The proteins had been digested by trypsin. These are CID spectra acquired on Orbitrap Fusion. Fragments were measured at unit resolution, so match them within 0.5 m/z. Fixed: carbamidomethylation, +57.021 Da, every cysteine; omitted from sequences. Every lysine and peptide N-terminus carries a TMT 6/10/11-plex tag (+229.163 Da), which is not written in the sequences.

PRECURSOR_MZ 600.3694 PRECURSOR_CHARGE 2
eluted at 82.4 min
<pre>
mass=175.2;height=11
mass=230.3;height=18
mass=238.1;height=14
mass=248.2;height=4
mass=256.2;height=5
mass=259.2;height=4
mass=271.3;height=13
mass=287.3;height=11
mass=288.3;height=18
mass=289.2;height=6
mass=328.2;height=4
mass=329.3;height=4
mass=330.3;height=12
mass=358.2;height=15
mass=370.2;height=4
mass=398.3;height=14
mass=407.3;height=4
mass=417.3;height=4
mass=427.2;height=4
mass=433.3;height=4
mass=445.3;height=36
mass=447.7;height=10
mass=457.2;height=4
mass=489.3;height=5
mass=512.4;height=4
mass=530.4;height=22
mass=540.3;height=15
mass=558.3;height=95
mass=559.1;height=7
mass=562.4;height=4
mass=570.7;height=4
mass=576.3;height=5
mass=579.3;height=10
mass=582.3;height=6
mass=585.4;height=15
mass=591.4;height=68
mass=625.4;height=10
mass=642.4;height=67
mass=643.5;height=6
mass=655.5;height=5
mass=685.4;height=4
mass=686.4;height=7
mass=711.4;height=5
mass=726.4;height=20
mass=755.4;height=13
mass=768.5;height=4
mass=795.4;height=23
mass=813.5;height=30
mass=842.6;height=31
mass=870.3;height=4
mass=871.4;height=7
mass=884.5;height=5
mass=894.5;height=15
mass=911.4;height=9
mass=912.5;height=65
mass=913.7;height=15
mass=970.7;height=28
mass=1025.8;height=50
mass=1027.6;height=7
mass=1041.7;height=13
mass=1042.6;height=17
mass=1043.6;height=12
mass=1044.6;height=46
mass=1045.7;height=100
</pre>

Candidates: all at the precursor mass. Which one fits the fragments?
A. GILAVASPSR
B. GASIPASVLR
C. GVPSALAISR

Pick B, GASIPASVLR.

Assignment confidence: 99%
Fragment annotation:
y1	175.2
y2	288.3
y6	642.4
y7	755.4
y8	842.6
b1	287.3
b2	358.2
b3	445.3
b4	558.3
b5	655.5
b6	726.4
b7	813.5
b8	912.5
b9	1025.8
y3-NH3	370.2
y6-NH3	625.4
b3-H2O	427.2
b4-H2O	540.3
b7-H2O	795.4
b8-H2O	894.5
a1	259.2
a2	330.3
a3	417.3
a4	530.4
a8	884.5
prec-H2O^2+	591.4
b4 isotope	559.1
y6 isotope	643.5